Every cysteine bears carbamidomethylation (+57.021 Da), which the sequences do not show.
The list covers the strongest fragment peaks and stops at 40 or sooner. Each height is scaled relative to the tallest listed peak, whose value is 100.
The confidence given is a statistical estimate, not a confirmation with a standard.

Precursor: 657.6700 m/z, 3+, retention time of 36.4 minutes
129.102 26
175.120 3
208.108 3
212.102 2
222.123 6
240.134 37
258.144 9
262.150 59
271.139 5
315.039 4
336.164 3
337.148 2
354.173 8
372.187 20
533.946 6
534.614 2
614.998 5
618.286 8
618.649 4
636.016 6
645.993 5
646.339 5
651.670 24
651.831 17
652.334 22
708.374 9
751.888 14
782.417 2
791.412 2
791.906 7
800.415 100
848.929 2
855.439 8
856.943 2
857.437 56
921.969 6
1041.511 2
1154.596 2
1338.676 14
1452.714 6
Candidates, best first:
* Q(+0.98)KNPSLGNMILRPGSDSR, 90%
Modifications: deamidation on Q1
Molecular formula: C81H139N27O28S
Calculated monoisotopic mass: 1970.0004 Da
Cleavages seen: 8 of 17
Species: Homo sapiens
Precursor neutral mass: 1969.988 Da
Order not shown by the fragments: Q1-K2, G7-R12, P13-D16
Peak identities: 175.120 y1 +R, 262.150 y2 +S, 618.286 y6, 651.831 y12 2+, 708.374 y13 2+ +L, 751.888 y14 2+ +S, 800.415 y15 2+ +P, 533.946 y15 3+, 857.437 y16 2+ +N, 258.144 b2 +Q(+0.98)K, 372.187 b3 +N, 855.439 b16 2+, 791.412 y15-H2O 2+, 791.906 y15-NH3 2+, 848.929 y16-NH3 2+, 240.134 b2-H2O, 354.173 b3-H2O, 652.334 b6-NH3, 651.670 prec-H2O 3+, 212.102 int NP

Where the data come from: The sample was taken from Homo sapiens. Fragmentation | HCD.